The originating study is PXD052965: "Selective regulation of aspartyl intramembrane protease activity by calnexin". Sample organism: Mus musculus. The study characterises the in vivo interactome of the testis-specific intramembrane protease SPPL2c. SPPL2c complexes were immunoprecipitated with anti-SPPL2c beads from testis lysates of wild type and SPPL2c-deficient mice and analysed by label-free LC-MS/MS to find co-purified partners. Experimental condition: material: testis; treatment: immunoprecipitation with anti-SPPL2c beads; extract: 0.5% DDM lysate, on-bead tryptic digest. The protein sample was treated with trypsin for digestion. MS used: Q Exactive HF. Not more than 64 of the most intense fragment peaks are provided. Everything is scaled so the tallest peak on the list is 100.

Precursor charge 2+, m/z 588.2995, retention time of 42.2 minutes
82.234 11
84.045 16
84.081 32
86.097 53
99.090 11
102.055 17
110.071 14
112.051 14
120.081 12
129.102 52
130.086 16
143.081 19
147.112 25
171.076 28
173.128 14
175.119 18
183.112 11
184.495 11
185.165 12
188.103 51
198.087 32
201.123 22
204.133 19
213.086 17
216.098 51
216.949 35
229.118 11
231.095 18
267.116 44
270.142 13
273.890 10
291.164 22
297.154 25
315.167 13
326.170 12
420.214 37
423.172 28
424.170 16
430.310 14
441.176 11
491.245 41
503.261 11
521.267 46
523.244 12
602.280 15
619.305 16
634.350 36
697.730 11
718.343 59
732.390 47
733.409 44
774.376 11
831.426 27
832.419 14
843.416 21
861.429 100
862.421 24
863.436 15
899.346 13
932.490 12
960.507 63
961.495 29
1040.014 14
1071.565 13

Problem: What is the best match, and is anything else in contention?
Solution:
  NTVELQAESGK	very strong, 99%

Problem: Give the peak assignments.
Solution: 84.045 = imm E-H2O, 84.081 = imm K-NH3, 86.097 = imm L/I, 102.055 = imm E, 129.102 = y1-H2O, 130.086 = y1-NH3, 147.112 = y1, 173.128 = TV-CO internal, 183.112 = TV-H2O internal, 188.103 = a2, 198.087 = b2-H2O, 201.123 = TV internal, 204.133 = y2, 216.098 = b2, 229.118 = VE internal, 291.164 = y3, 297.154 = b3-H2O, 315.167 = b3, 420.214 = y4, 491.245 = y5, 602.280 = y6-NH3, 619.305 = y6, 732.390 = y7, 843.416 = y8-H2O, 861.429 = y8, 862.421 = y8 13C, 863.436 = y8 13C2, 960.507 = y9, 961.495 = y9 13C